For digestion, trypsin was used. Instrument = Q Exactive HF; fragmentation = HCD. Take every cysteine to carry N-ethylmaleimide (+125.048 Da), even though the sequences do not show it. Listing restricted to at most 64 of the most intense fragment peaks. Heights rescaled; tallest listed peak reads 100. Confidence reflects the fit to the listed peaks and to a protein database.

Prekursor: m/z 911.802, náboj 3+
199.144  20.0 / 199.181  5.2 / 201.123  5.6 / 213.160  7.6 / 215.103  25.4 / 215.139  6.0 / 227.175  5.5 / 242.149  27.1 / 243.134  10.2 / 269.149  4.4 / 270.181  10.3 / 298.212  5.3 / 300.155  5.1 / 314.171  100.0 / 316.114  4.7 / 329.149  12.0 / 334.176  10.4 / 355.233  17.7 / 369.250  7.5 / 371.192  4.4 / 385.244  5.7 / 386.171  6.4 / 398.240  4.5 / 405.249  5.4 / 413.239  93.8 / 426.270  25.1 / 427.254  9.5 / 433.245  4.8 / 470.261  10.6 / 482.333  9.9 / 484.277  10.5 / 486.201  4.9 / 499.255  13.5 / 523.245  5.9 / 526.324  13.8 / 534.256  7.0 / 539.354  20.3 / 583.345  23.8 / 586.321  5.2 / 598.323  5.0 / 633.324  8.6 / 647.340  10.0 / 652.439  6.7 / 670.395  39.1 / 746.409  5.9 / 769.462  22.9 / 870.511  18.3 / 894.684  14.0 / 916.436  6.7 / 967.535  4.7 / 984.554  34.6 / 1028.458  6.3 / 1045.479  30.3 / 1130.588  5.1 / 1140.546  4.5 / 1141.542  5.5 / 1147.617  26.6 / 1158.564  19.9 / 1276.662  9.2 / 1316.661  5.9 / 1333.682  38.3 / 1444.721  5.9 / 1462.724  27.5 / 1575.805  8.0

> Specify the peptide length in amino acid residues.
25 residues.

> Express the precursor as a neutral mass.
It is 2732.384 Da, since (m/z − 1.00728) × 3 gives that value.

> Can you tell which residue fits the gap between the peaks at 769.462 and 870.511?
A gap of 101.049 fits threonine (T), residue mass 101.048.

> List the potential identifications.
VVAQSTNSEEIIEGEYNTVMLAIGR[Label:13C(6)15N(4)]
Est. probability: 0.90

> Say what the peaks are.
| m/z | ion |
|---|---|
| 413.239 | internal-IIEG |
| 670.395 | y6 |
| 1333.682 | y12 |
| 984.554 | y9 |
| 1045.479 | b10 |
| 1462.724 | y13 |
| 242.149 | y2 |
| 1147.617 | y10 |
| 426.270 | y4 |
| 769.462 | y7 |
| 539.354 | y5 |
| 199.144 | b2 |
| 1158.564 | b11 |
| 870.511 | y8 |
| 355.233 | y3 |
| 270.181 | b3 |
| 243.134 | internal-EI |
| 1276.662 | y11 |
| 1575.805 | y14 |
| 916.436 | b9 |
| 1028.458 | b10-NH3 |
| 215.139 | internal-EI-CO |
| 1316.661 | y12-NH3 |
| 1444.721 | y13-H2O |
| 201.123 | internal-TV |
| 227.175 | internal-II |
| 1141.542 | b11-NH3 |
| 298.212 | internal-LAI |
| 586.321 | b6 |
| 199.181 | internal-II-CO |
| 1130.588 | y10-NH3 |
| 300.155 | internal-IEG |
| 967.535 | y9-NH3 |
| 316.114 | internal-EGE |
| 1140.546 | b11-H2O |
| 398.240 | b4 |

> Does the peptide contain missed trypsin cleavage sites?
Zero.

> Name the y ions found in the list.
y2, y3, y4, y5, y6, y7, y8, y9, y10, y11, y12, y13 and y14.